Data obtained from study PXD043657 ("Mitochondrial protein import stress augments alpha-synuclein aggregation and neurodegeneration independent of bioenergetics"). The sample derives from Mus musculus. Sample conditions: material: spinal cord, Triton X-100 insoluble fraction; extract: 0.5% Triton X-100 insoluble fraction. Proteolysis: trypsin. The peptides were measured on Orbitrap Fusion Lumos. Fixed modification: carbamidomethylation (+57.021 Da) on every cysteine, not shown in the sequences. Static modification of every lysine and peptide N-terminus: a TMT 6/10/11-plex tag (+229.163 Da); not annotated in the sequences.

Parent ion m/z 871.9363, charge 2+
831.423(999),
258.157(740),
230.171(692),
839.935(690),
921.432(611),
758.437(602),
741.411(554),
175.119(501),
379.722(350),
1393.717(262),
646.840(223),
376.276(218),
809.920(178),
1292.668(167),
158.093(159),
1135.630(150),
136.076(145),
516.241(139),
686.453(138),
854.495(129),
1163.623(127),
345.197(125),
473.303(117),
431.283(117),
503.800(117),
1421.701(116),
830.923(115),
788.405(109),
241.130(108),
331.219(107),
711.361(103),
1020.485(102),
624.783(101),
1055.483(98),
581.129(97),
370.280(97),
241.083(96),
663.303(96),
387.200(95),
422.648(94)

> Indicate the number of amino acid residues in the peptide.
Length: 12 residues.

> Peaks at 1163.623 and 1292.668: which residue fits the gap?
Spacing 129.045 -> glutamate (E), residue mass 129.043.

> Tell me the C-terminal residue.
The residue is arginine (R).

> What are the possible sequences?
SRLGDLYEEEM(+15.99)R
Confidence in the match: 99%

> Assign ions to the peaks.
136.076 immonium Y, 158.093 y1-NH3, 175.119 y1, 230.171 cleaved tag, 258.157 y2-CH4SO, 387.200 y3-CH4SO, 473.303 b2, 516.241 y4-CH4SO, 646.840 b9 2+, 711.361 b10 2+, 741.411 b5-NH3, 758.437 b5, 839.935 prec-CH4SO 2+, 854.495 b6-NH3, 921.432 y7-CH4SO, 1135.630 a8, 1163.623 b8, 1292.668 b9, 1393.717 a10, 1421.701 b10

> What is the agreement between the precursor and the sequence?
The error is +4.2 ppm, given a calculated m/z of 871.9327.

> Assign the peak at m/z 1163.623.
m/z 1163.623: b8, the first 8 residues (SRLGDLYE), charge 1+.